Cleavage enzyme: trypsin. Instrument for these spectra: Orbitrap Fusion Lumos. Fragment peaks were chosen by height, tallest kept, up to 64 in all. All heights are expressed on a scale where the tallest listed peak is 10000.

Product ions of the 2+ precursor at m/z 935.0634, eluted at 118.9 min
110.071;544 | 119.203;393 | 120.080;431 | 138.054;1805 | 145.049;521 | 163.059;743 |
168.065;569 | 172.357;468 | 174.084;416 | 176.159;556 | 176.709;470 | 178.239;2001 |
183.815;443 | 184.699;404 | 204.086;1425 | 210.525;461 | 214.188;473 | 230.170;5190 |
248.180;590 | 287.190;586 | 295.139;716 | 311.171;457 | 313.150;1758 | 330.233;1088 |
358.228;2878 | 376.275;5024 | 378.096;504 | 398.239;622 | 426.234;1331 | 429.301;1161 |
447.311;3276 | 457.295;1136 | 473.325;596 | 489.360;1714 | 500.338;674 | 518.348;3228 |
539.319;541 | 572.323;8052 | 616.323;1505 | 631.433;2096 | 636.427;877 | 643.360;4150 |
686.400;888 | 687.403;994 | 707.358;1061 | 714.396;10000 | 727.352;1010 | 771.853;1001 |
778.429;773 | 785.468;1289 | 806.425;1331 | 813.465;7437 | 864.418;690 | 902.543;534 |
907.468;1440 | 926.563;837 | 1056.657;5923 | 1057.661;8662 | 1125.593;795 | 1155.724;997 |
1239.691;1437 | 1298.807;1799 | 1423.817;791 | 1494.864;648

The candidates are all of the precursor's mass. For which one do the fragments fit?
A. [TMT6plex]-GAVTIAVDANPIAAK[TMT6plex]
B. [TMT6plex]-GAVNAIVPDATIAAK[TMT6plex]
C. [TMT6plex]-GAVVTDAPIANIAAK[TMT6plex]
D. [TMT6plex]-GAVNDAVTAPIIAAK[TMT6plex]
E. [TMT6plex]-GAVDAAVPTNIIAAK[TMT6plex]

Answer: E

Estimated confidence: 99%
Labelled peaks: 714.40 [b6], 572.32 [b4], 813.47 [b7], 1056.66 [y8], 230.17 [tag ion], 376.28 [y1], 643.36 [b5], 447.31 [y2], 518.35 [y3], 358.23 [b2], 631.43 [y4], 313.15 [int. PTN], 426.23 [int. PTNI], 785.47 [a7], 429.30 [a3], 457.30 [b3], 330.23 [a2], 1155.72 [y9], 686.40 [a6], 295.14 [int. PTN-H2O], 500.34 [y3-H2O], 1494.86 [y13-NH3], 287.19 [b1], 539.32 [int. PTNII]